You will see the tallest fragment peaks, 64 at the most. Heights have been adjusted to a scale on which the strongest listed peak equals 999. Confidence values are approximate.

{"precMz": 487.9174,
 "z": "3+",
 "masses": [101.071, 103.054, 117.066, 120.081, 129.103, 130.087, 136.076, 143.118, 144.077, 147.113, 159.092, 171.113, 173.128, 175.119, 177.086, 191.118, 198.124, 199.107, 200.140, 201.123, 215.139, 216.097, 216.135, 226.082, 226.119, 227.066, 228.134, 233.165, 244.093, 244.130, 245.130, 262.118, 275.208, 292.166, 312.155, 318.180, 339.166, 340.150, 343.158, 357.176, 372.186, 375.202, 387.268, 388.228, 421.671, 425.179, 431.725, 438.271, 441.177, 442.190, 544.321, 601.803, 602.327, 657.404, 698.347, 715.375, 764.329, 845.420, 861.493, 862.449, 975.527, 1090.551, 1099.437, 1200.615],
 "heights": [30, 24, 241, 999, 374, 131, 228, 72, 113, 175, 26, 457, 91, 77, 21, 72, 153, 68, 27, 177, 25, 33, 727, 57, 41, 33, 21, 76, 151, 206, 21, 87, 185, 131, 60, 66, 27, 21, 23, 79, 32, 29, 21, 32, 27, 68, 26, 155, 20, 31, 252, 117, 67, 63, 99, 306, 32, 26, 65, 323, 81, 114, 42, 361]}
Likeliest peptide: [+57.0215]-SVQDIFNYYKK
Confidence: favoured, 70%
Precursor neutral mass: 1460.730 Da
Matched peaks: 147.113 -> y1 | 275.208 -> y2 | 438.271 -> y3 | 715.375 -> y5 | 862.449 -> y6 | 431.725 -> y6^2 | 975.527 -> y7 | 1090.551 -> y8 | 244.130 -> b2 | 372.186 -> b3 | 129.103 -> y1-18 | 130.087 -> y1-17 | 698.347 -> y5-17 | 845.420 -> y6-17 | 1200.615 -> y9-18 | 226.119 -> b2-18 | 117.066 -> a1 | 216.135 -> a2 | 200.140 -> VQ-28 internal | 216.097 -> QD-28 internal | 228.134 -> VQ internal | 244.093 -> QD internal | 262.118 -> FN internal | 292.166 -> YK internal | 343.158 -> VQD internal | 357.176 -> QDI internal | 375.202 -> IFN internal | 425.179 -> FNY internal | 441.177 -> NYY internal | 101.071 -> Q immonium | 120.081 -> F immonium | 136.076 -> Y immonium

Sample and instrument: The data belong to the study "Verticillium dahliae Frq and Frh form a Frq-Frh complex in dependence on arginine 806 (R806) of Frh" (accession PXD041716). Sampled organism(s): Verticillium dahliae JR2. Sample conditions: strain: JR2; material: mycelium; medium: simulated xylem medium; time: 2 days; extract: GFP pull-down eluate. Enzyme: trypsin. The measurements were made on Q Exactive HF. The peak lists were processed by MaxQuant, which moves fragments of known charge to their 1+ m/z.